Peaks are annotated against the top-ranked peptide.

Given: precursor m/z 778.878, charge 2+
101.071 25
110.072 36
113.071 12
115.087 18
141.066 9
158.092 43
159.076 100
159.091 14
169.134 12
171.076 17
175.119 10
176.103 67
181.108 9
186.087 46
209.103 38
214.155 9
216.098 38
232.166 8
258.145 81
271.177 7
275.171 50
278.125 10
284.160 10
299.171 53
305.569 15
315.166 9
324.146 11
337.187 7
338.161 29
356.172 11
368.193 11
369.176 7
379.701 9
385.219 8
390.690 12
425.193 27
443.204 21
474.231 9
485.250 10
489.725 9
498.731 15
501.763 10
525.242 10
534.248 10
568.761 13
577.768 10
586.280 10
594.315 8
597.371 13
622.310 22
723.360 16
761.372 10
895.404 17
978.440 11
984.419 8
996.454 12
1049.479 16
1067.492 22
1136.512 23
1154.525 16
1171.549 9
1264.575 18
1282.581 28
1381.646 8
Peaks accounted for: 176.103 is y1 +R(cit), 275.171 is y2 +V, 186.087 is b2 +NA, 299.171 is b3 +L, 485.250 is b4 +W, 622.310 is b5 +H, 723.360 is b6 +T, 390.690 is b7^2 +G, 895.404 is b8 +D, 996.454 is b9 +T, 498.731 is b9^2, 1067.492 is b10 +A, 534.248 is b10^2, 1154.525 is b11 +S, 577.768 is b11^2, 1282.581 is b12 +Q, 1381.646 is b13 +V, 159.076 is y1-NH3, 258.145 is y2-NH3, 385.219 is y3-H2O, 978.440 is b9-H2O, 489.725 is b9-H2O^2, 1049.479 is b10-H2O, 525.242 is b10-H2O^2, 1136.512 is b11-H2O, 568.761 is b11-H2O^2, 1264.575 is b12-H2O, 158.092 is a2, 271.177 is a3, 594.315 is a5, 216.098 is internal SQ, 315.166 is internal SQV, 324.146 is internal WH, 425.193 is internal WHT, 101.071 is immonium Q, 110.072 is immonium H, 159.091 is immonium W
Best hit: NALWHTGDTASQVR(cit) (90%)
Modifications: citrullination on R14
Molecular formula: C66H101N21O23
Calculated mass: 1555.7379 Da
Intensity explained: 73%

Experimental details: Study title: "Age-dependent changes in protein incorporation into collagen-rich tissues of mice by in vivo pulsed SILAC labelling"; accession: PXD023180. Organism of origin: Mus musculus. Recorded for this sample: treatment: pulsed SILAC heavy lysine diet. Protein digestion was performed with trypsin. The data were collected using HCD fragmentation.